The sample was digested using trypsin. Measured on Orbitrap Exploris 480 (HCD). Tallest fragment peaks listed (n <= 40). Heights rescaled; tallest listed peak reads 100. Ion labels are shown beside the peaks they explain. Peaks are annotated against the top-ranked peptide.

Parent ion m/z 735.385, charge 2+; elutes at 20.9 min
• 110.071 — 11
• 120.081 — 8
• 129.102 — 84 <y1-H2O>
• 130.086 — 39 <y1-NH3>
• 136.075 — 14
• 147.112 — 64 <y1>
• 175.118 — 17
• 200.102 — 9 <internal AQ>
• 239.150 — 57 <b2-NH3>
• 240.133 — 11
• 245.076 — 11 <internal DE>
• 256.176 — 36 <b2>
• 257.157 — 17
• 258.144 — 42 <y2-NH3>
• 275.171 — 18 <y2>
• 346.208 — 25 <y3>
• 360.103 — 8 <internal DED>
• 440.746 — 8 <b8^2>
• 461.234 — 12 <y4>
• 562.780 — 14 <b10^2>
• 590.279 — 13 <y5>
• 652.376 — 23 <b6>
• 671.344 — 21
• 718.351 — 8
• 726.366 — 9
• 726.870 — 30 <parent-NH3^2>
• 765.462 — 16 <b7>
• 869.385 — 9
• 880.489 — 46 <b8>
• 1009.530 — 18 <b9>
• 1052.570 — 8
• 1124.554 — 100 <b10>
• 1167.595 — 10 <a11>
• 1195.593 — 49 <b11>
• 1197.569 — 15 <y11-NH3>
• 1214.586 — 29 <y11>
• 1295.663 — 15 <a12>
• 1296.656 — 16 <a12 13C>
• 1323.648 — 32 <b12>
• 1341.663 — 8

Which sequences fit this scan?
* VRPLGEIDEDAQK (prob. 99%)

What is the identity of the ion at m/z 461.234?
It is y4 at m/z 461.234: the last 4 residues (DAQK), charge 1+.

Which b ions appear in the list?
b2, b6, b7, b8, b9, b10, b11 and b12.

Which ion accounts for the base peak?
m/z 1124.554 represents b10, namely the first 10 residues (VRPLGEIDED), charge 1+.